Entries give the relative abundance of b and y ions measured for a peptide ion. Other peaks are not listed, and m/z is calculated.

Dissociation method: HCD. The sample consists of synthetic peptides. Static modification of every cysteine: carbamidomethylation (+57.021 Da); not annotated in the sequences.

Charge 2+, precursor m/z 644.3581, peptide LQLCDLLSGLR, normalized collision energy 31
<peaks>
mz 175.119 intens 206 [y(1)],
mz 242.150 intens 876 [b(2)],
mz 345.224 intens 98 [y(3)],
mz 355.234 intens 107 [b(3)],
mz 432.257 intens 373 [y(4)],
mz 523.787 intens 66 [y(9)++],
mz 545.341 intens 198 [y(5)],
mz 587.816 intens 104 [y(10)++],
mz 658.425 intens 122 [y(6)],
mz 773.452 intens 260 [y(7)],
mz 933.482 intens 605 [y(8)],
mz 1046.566 intens 999 [y(9)]
</peaks>

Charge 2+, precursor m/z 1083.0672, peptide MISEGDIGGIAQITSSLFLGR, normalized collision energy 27
<peaks>
mz 175.119 intens 100 [y(1)],
mz 232.140 intens 271 [y(2)],
mz 245.132 intens 99 [b(2)],
mz 345.224 intens 107 [y(3)],
mz 492.293 intens 131 [y(4)],
mz 633.255 intens 317 [b(6)],
mz 746.339 intens 115 [b(7)],
mz 779.441 intens 149 [y(7)],
mz 880.489 intens 739 [y(8)],
mz 917.489 intens 124 [y(18)++],
mz 961.005 intens 308 [y(19)++],
mz 973.466 intens 125 [b(10)],
mz 993.573 intens 474 [y(9)],
mz 1121.631 intens 391 [y(10)],
mz 1192.668 intens 883 [y(11)],
mz 1362.774 intens 398 [y(13)],
mz 1419.795 intens 999 [y(14)]
</peaks>

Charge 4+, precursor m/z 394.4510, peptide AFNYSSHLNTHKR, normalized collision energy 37
<peaks>
mz 175.119 intens 999 [y(1)],
mz 219.113 intens 101 [b(2)],
mz 220.640 intens 86 [y(3)++],
mz 271.164 intens 34 [y(4)++],
mz 302.507 intens 77 [y(7)+++],
mz 303.214 intens 331 [y(2)],
mz 328.185 intens 44 [y(5)++],
mz 360.528 intens 26 [y(9)+++],
mz 384.727 intens 111 [y(6)++],
mz 440.273 intens 166 [y(3)],
mz 453.257 intens 469 [y(7)++],
mz 496.773 intens 158 [y(8)++],
mz 540.289 intens 234 [y(9)++],
mz 541.320 intens 316 [y(4)],
mz 621.821 intens 50 [y(10)++],
mz 655.363 intens 919 [y(5)],
mz 768.448 intens 911 [y(6)],
mz 905.506 intens 119 [y(7)],
mz 992.538 intens 63 [y(8)],
mz 1079.570 intens 64 [y(9)]
</peaks>

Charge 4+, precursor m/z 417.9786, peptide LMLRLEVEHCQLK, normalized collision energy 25
<peaks>
mz 147.113 intens 88 [y(1)],
mz 229.120 intens 15 [y(5)+++],
mz 245.132 intens 24 [b(2)],
mz 260.197 intens 35 [y(2)],
mz 343.176 intens 60 [y(5)++],
mz 437.899 intens 21 [y(10)+++],
mz 457.232 intens 27 [y(7)++],
mz 475.594 intens 734 [y(11)+++],
mz 519.274 intens 999 [y(12)+++],
mz 548.286 intens 82 [y(4)],
mz 685.345 intens 30 [y(5)],
mz 705.355 intens 45 [b(11)++],
mz 814.388 intens 14 [y(6)]
</peaks>

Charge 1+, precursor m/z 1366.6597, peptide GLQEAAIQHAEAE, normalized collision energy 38
<peaks>
mz 171.113 intens 332 [b(2)],
mz 219.098 intens 192 [y(2)],
mz 299.171 intens 741 [b(3)],
mz 428.214 intens 344 [b(4)],
mz 499.251 intens 471 [b(5)],
mz 556.236 intens 624 [y(5)],
mz 570.288 intens 999 [b(6)],
mz 683.372 intens 285 [b(7)],
mz 948.490 intens 196 [b(9)]
</peaks>

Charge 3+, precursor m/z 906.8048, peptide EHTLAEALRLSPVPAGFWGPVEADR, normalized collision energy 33
<peaks>
mz 175.119 intens 590 [y(1)],
mz 267.109 intens 999 [b(2)],
mz 361.183 intens 172 [y(3)],
mz 368.156 intens 280 [b(3)],
mz 651.317 intens 98 [y(12)++],
mz 686.347 intens 289 [y(6)],
mz 743.368 intens 552 [y(7)],
mz 929.448 intens 349 [y(8)],
mz 1019.547 intens 102 [y(19)++],
mz 1076.516 intens 93 [y(9)],
mz 1084.068 intens 213 [y(20)++],
mz 1119.587 intens 378 [y(21)++],
mz 1133.537 intens 251 [y(10)],
mz 1176.129 intens 349 [y(22)++],
mz 1204.575 intens 231 [y(11)],
mz 1226.653 intens 509 [y(23)++],
mz 1301.627 intens 498 [y(12)],
mz 1417.780 intens 89 [b(13)],
mz 1497.749 intens 158 [y(14)],
mz 1584.781 intens 83 [y(15)]
</peaks>

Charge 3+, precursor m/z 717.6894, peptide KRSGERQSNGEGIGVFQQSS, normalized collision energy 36
<peaks>
mz 106.050 intens 138 [y(1)],
mz 193.082 intens 245 [y(2)],
mz 285.203 intens 33 [b(2)],
mz 321.140 intens 78 [y(3)],
mz 357.704 intens 15 [b(6)++],
mz 421.733 intens 11 [b(7)++],
mz 449.199 intens 17 [y(4)],
mz 522.271 intens 42 [b(9)++],
mz 550.781 intens 15 [b(10)++],
mz 558.299 intens 30 [b(5)],
mz 615.303 intens 192 [b(11)++],
mz 643.813 intens 260 [b(12)++],
mz 700.355 intens 182 [b(13)++],
mz 714.401 intens 25 [b(6)],
mz 728.866 intens 999 [b(14)++],
mz 778.400 intens 898 [b(15)++],
mz 851.935 intens 452 [b(16)++],
mz 915.964 intens 371 [b(17)++],
mz 979.993 intens 92 [b(18)++]
</peaks>

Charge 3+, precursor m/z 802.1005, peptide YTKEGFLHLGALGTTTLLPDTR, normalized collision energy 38
<peaks>
mz 175.119 intens 280 [y(1)],
mz 265.118 intens 64 [b(2)],
mz 276.167 intens 999 [y(2)],
mz 488.246 intens 268 [y(4)],
mz 488.748 intens 53 [b(8)++],
mz 522.256 intens 49 [b(4)],
mz 573.801 intens 59 [b(10)++],
mz 579.277 intens 41 [b(5)],
mz 601.330 intens 186 [y(5)],
mz 714.414 intens 153 [y(6)],
mz 815.462 intens 163 [y(7)],
mz 916.510 intens 135 [y(8)],
mz 1017.557 intens 68 [y(9)],
mz 1074.579 intens 258 [y(10)],
mz 1187.663 intens 66 [y(11)],
mz 1315.722 intens 204 [y(13)],
mz 1428.806 intens 66 [y(14)]
</peaks>

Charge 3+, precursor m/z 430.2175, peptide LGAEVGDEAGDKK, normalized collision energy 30
<peaks>
mz 147.113 intens 384 [y(1)],
mz 171.113 intens 357 [b(2)],
mz 242.150 intens 76 [b(3)],
mz 275.208 intens 413 [y(2)],
mz 371.193 intens 117 [b(4)],
mz 410.196 intens 234 [y(8)++],
mz 447.256 intens 306 [y(4)],
mz 459.730 intens 333 [y(9)++],
mz 518.293 intens 359 [y(5)],
mz 524.251 intens 163 [y(10)++],
mz 559.770 intens 185 [y(11)++],
mz 588.281 intens 498 [y(12)++],
mz 647.336 intens 164 [y(6)],
mz 762.363 intens 287 [y(7)],
mz 819.384 intens 999 [y(8)],
mz 918.453 intens 395 [y(9)],
mz 1047.495 intens 115 [y(10)]
</peaks>

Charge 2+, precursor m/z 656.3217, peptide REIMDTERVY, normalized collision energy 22
<peaks>
mz 182.081 intens 52 [y(1)],
mz 281.150 intens 46 [y(2)],
mz 437.251 intens 143 [y(3)],
mz 516.251 intens 335 [b(8)++],
mz 565.785 intens 289 [b(9)++],
mz 566.293 intens 57 [y(4)],
mz 645.302 intens 999 [b(5)],
mz 667.341 intens 952 [y(5)],
mz 782.368 intens 44 [y(6)],
mz 875.393 intens 157 [b(7)],
mz 1026.492 intens 49 [y(8)],
mz 1155.535 intens 82 [y(9)]
</peaks>

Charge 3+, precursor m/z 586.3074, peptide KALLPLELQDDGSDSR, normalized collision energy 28
<peaks>
mz 175.119 intens 25 [y(1)],
mz 200.139 intens 18 [b(2)],
mz 262.151 intens 279 [y(2)],
mz 262.184 intens 65 [b(5)++],
mz 313.223 intens 93 [b(3)],
mz 318.633 intens 21 [y(6)++],
mz 318.726 intens 24 [b(6)++],
mz 376.146 intens 26 [y(7)++],
mz 377.178 intens 81 [y(3)],
mz 383.247 intens 142 [b(7)++],
mz 426.307 intens 792 [b(4)],
mz 439.789 intens 90 [b(8)++],
mz 440.176 intens 144 [y(8)++],
mz 464.210 intens 85 [y(4)],
mz 496.718 intens 143 [y(9)++],
mz 503.818 intens 33 [b(9)++],
mz 521.231 intens 399 [y(5)],
mz 523.360 intens 122 [b(5)],
mz 561.239 intens 16 [y(10)++],
mz 561.332 intens 19 [b(10)++],
mz 617.781 intens 9 [y(11)++],
mz 636.258 intens 367 [y(6)],
mz 636.444 intens 269 [b(6)],
mz 647.356 intens 7 [b(12)++],
mz 666.307 intens 427 [y(12)++],
mz 722.849 intens 39 [y(13)++],
mz 751.285 intens 999 [y(7)],
mz 765.487 intens 957 [b(7)],
mz 814.910 intens 46 [y(15)++],
mz 878.571 intens 242 [b(8)],
mz 879.344 intens 358 [y(8)],
mz 992.428 intens 95 [y(9)],
mz 1006.630 intens 38 [b(9)]
</peaks>

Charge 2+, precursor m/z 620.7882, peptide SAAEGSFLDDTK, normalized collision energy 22
<peaks>
mz 147.113 intens 139 [y(1)],
mz 159.076 intens 483 [b(2)],
mz 230.114 intens 484 [b(3)],
mz 248.160 intens 146 [y(2)],
mz 359.156 intens 387 [b(4)],
mz 363.187 intens 96 [y(3)],
mz 416.178 intens 86 [b(5)],
mz 478.214 intens 129 [y(4)],
mz 503.210 intens 72 [b(6)],
mz 541.754 intens 782 [y(10)++],
mz 577.272 intens 145 [y(11)++],
mz 591.298 intens 182 [y(5)],
mz 738.367 intens 271 [y(6)],
mz 825.399 intens 271 [y(7)],
mz 882.420 intens 999 [y(8)],
mz 1011.463 intens 493 [y(9)],
mz 1082.500 intens 387 [y(10)]
</peaks>

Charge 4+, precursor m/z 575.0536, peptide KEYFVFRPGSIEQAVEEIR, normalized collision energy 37
<peaks>
mz 175.119 intens 232 [y(1)],
mz 258.145 intens 67 [b(2)],
mz 288.203 intens 421 [y(2)],
mz 323.182 intens 37 [y(5)++],
mz 417.246 intens 272 [y(3)],
mz 421.208 intens 71 [b(3)],
mz 485.761 intens 25 [b(7)++],
mz 546.288 intens 999 [y(4)],
mz 568.277 intens 69 [b(4)],
mz 606.314 intens 281 [b(10)++],
mz 645.357 intens 546 [y(5)],
mz 662.856 intens 245 [b(11)++],
mz 664.346 intens 23 [y(12)++],
mz 667.345 intens 51 [b(5)],
mz 716.394 intens 365 [y(6)],
mz 727.377 intens 285 [b(12)++],
mz 791.407 intens 135 [b(13)++],
mz 814.413 intens 19 [b(6)],
mz 826.925 intens 43 [b(14)++],
mz 844.452 intens 83 [y(7)],
mz 970.515 intens 47 [b(7)],
mz 1067.567 intens 25 [b(8)],
mz 1211.621 intens 29 [b(10)],
mz 1324.705 intens 48 [b(11)],
mz 1453.747 intens 48 [b(12)]
</peaks>

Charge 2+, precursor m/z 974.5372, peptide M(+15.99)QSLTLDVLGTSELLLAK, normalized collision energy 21
<peaks>
mz 147.113 intens 88 [y(1)],
mz 218.150 intens 204 [y(2)],
mz 276.101 intens 345 [b(2)],
mz 331.234 intens 234 [y(3)],
mz 363.133 intens 174 [b(3)],
mz 444.318 intens 98 [y(4)],
mz 476.217 intens 142 [b(4)],
mz 577.265 intens 145 [b(5)],
mz 690.349 intens 87 [b(6)],
mz 773.477 intens 119 [y(7)],
mz 805.376 intens 217 [b(7)],
mz 874.524 intens 184 [y(8)],
mz 904.444 intens 147 [b(8)],
mz 931.546 intens 999 [y(9)],
mz 1017.529 intens 240 [b(9)],
mz 1044.630 intens 567 [y(10)],
mz 1143.698 intens 310 [y(11)],
mz 1258.725 intens 590 [y(12)],
mz 1371.809 intens 414 [y(13)],
mz 1472.857 intens 391 [y(14)],
mz 1672.973 intens 181 [y(16)]
</peaks>